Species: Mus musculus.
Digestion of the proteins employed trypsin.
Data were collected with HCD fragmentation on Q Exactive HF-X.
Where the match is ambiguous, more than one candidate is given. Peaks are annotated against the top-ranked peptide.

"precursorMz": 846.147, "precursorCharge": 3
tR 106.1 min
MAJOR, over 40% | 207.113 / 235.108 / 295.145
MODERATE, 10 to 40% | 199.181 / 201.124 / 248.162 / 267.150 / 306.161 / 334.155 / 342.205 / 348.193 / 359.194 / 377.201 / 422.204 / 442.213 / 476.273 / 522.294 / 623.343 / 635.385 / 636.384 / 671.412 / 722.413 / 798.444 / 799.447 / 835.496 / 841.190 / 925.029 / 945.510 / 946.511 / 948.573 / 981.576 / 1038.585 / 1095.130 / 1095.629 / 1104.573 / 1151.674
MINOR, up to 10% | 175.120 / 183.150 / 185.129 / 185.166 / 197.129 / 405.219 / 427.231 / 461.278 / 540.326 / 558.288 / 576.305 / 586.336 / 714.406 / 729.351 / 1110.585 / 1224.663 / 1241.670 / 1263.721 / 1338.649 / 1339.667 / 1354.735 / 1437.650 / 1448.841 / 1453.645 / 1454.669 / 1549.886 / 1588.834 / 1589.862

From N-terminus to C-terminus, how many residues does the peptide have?
Peptide length = 23 residues.

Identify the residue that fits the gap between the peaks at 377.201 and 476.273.
Gap 99.072: valine (V), residue mass 99.068.

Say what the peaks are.
248.162  y2 +TK
377.201  y3 +E
476.273  y4 +V
623.343  y5 +F
722.413  y6 +V
835.496  y7 +L
948.573  y8 +I
1263.721  y11 +DSL
1448.841  y13 +GK
1549.886  y14 +T
1038.585  y19++
1095.130  y20++ +L
1151.674  y21++ +L
235.108  b2 +SF
348.193  b3 +L
461.278  b4 +L
576.305  b5 +D
359.194  y3-H2O
207.113  a2
201.124  internal-SL
342.205  internal-LLD
1095.629  y20++ isotope

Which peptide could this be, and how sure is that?
SFLLDLLNATGKDSLILVFVETK
Est. probability: 0.99

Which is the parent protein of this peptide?
Putative ATP-dependent RNA helicase Pl10 (D1Pas1, P16381), residues 428 to 450.

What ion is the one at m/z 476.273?
Ion: y4. m/z: 476.273. Corresponds to the last 4 residues (VETK), charge 1+.

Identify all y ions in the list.
y2, y3, y4, y5, y6, y7, y8, y11, y13, y14, y19, y20 and y21.